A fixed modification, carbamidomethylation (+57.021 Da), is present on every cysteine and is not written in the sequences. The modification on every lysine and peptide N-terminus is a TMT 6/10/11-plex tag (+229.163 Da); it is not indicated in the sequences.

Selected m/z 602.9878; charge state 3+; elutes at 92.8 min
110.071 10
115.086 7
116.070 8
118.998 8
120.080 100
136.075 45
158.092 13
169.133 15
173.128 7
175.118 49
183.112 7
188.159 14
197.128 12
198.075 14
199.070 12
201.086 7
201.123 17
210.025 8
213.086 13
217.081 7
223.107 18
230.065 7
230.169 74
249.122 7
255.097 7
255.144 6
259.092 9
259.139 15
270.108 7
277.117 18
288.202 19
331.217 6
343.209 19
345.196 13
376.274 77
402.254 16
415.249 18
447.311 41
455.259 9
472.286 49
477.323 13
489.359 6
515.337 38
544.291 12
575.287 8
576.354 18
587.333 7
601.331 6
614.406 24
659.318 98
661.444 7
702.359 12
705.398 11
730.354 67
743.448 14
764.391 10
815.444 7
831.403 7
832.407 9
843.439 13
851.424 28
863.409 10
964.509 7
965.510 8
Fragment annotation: 659.32 b4 | 230.17 tag ion | 730.35 b5 | 175.12 y1 | 472.29 y4 | 136.08 imm(Y) | 851.42 y7 | 415.25 b2 | 259.14 y2-NH3 | 843.44 b6 | 158.09 y1-NH3 | 702.36 a5 | 544.29 b3 | 764.39 y6 | 455.26 y4-NH3 | 965.51 y8 iso1 | 815.44 a6 | 964.51 y8 | 601.33 y5
Best candidate: GQEDAILSYEPVTR
Confidence in the match: 0.99
PTMs: only the fixed ones; Molecular formula: C76[13C]4H128N19[15N]O27; Cleavages seen: 10 of 13; Precursor neutral mass: 1805.942 Da

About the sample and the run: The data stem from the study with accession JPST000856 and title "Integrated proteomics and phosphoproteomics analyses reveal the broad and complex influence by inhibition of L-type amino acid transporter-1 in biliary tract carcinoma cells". Organism: Homo sapiens. Sample details: strain: KKU-213; material: biliary tract cancer cells; extract: whole proteome. Proteolysis was carried out with trypsin. The peptides were measured on Q Exactive.